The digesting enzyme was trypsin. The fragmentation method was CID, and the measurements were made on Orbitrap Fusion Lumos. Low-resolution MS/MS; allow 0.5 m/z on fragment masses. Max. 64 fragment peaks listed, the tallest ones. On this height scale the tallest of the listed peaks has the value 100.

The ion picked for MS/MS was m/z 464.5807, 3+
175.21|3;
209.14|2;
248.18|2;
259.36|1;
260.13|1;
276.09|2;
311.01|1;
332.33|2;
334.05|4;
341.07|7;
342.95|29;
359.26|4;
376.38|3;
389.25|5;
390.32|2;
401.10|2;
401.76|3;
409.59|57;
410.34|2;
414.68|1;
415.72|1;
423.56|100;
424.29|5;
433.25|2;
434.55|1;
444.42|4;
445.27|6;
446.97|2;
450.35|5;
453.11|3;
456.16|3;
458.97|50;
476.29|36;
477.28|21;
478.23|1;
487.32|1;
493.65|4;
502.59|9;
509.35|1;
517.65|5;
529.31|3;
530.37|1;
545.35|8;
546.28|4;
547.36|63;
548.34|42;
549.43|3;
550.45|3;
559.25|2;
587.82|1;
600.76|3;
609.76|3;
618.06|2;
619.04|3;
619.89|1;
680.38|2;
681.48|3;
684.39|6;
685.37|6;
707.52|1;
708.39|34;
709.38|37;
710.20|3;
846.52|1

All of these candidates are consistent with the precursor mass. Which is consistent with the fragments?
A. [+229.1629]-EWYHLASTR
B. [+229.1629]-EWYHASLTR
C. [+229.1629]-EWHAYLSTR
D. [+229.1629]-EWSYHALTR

B; [+229.1629]-EWYHASLTR. Matched fragment ions of the b and y series: 14 for A, 17 for B, 11 for C and 10 for D.

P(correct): 99%
Peak labels: 175.21 (y1), 342.95 (y6^2), 359.26 (b1), 389.25 (y3), 423.56 (b4^2), 424.29 (y7^2), 476.29 (y4), 502.59 (b6^2), 529.31 (y5-18), 530.37 (y5-18 isotope), 545.35 (b2), 547.36 (y5), 680.38 (a3), 684.39 (y6), 708.39 (b3)